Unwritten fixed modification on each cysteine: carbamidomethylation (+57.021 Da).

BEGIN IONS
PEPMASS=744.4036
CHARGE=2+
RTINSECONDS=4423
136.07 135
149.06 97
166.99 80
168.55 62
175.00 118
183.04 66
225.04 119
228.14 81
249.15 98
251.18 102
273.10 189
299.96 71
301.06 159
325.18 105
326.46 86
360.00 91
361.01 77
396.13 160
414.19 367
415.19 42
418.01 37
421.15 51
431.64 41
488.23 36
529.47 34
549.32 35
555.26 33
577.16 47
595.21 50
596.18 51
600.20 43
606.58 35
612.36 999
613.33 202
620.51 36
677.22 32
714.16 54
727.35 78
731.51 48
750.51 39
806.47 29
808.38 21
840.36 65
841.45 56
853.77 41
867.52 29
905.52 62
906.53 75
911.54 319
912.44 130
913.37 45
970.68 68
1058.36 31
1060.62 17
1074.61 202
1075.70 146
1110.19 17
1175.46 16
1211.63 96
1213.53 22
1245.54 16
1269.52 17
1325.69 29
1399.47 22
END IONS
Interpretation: YLHYAIDPNLIR (0.99)
Formula: C70H106N18O18; Theoretical neutral mass: 1486.7932 Da; Matched intensity: 53%; Source protein: Aminopeptidase (anpepla, A0A8M1QVB8); Residues: 840-851; Measured neutral mass: 1486.793 Da; Stretches of unproven order: Y1-L2, P8-I11
Ion assignments:
175.00 y1
612.36 y5
727.35 y6
840.36 y7
911.54 y8
1074.61 y9
1211.63 y10
414.19 b3
577.16 b4
396.13 b3-18
249.15 a2
549.32 a4
415.19 b3 M+1
613.33 y5 M+1
912.44 y8 M+1
1075.70 y9 M+1

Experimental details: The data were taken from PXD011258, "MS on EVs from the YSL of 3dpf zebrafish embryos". Sample source (organism): Danio rerio. Enzymatic digestion was performed using trypsin. Acquired on LTQ Orbitrap with HCD. Low-resolution MS/MS; allow 0.5 m/z on fragment masses.